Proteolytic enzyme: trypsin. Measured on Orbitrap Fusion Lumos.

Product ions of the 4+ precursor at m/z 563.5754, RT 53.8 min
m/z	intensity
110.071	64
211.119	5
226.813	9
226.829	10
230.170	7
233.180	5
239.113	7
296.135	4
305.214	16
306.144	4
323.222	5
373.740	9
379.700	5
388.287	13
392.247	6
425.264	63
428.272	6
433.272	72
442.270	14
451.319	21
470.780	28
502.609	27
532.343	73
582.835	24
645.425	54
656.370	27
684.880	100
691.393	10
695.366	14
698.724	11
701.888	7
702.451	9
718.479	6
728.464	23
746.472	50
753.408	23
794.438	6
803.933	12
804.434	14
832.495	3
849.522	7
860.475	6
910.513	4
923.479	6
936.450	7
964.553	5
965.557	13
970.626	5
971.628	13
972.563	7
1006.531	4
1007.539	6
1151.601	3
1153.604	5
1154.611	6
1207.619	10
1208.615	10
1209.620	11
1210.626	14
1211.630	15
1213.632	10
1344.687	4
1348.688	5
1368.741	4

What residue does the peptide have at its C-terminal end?
Residue: lysine (K).

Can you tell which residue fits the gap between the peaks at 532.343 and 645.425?
A residue mass of 113.084, that of leucine or isoleucine (L/I), matches the observed gap of 113.082.

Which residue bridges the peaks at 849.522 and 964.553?
gap=115.031; residue=aspartate (D); residue mass=115.027

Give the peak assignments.
  451.32 y1 +K(tmtpro)
  849.52 y5
  425.26 y5++
  964.55 y6 +D
  582.84 y8++ +TV
  656.37 y9++ +F
  1368.74 y10 +G
  684.88 y10++
  753.41 y11++ +H
  502.61 y11+++
  803.93 y12++ +T
  860.48 y13++ +L
  433.27 b1 +(tmtpro)-Q
  532.34 b2 +V
  645.43 b3 +L
  746.47 b4 +T
  442.27 b5++ +H
  470.78 b6++ +G
  701.89 b10++
  832.50 y5-NH3
  728.46 b4-H2O
  718.48 a4
  211.12 internal TH-CO
  239.11 internal TH
  296.14 internal THG
  306.14 internal GFT
  110.07 immonium H
  305.21 cleaved tag
  804.43 y12++ isotope

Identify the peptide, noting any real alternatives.
(tmtpro)-QVLTHGFTVDGQGRK(tmtpro) (confidence 99%)